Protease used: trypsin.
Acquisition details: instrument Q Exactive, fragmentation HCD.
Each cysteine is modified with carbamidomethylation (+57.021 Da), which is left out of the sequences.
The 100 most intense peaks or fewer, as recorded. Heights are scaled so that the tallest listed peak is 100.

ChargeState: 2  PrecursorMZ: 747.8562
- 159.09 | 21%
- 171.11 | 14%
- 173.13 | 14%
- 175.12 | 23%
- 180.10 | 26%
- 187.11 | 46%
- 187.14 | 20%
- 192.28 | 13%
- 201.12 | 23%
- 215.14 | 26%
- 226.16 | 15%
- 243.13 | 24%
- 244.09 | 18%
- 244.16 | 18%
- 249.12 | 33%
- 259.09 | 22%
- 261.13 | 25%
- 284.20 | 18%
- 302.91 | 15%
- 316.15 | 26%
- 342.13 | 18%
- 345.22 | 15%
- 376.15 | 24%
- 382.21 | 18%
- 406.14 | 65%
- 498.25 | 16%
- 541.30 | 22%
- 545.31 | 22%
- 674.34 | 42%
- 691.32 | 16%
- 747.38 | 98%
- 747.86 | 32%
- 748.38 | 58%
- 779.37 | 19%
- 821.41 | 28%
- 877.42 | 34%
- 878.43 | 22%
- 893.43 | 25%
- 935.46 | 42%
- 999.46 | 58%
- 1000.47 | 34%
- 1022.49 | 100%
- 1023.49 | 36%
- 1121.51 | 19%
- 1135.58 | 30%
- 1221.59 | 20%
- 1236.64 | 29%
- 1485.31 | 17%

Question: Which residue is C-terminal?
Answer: Arginine, written R.

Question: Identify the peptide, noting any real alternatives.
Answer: EETLSNFEEAIGR, confident, 99%

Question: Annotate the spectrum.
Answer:
1022.49 → y9
674.34 → y6
935.46 → y8
1023.49 → y9 M+1
1135.58 → y10
1236.64 → y11
821.41 → y7
175.12 → y1
545.31 → y5
259.09 → b2
342.13 → b3-H2O
345.22 → y3

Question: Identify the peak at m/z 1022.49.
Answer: Ion y9 is the peak at m/z 1022.49: the last 9 residues (SNFEEAIGR), charge 1+.

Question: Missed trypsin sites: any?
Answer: Count: 0.

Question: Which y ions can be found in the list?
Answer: y1, y3, y5, y6, y7, y8, y9, y10 and y11.